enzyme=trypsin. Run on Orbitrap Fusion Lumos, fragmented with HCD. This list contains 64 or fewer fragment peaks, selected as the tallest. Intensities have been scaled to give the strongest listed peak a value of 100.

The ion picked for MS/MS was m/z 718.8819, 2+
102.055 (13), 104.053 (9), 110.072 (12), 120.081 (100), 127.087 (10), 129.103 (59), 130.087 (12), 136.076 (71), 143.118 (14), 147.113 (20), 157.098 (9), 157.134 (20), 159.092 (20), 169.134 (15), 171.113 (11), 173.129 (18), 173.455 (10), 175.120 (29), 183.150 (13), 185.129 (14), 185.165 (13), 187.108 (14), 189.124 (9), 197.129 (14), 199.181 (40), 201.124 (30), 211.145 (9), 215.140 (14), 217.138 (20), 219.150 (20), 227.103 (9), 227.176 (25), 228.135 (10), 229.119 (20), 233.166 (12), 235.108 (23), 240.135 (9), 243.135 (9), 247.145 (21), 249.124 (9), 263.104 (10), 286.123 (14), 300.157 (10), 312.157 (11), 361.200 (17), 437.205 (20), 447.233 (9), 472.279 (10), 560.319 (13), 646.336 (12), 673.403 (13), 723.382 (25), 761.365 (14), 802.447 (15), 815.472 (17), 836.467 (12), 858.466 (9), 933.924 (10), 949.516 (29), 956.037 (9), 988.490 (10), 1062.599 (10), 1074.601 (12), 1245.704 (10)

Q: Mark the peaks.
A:
* 175.120 = y1 +R
* 447.233 = y4 +TGN
* 560.319 = y5 +I
* 673.403 = y6 +I
* 802.447 = y7 +E
* 949.516 = y8 +F
* 1062.599 = y9 +L
* 286.123 = b3-H2O
* 102.055 = imm(E)
* 104.053 = imm(M)
* 120.081 = imm(F)

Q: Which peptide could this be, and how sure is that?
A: AMTALFEIITGNR
Posterior probability: 0.99
Could also be: -

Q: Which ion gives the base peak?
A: The peak at m/z 120.081 comes from imm(F), that is, the immonium ion of phenylalanine.

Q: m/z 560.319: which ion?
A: The peak at m/z 560.319 comes from y5, that is, the last 5 residues (ITGNR), charge 1+.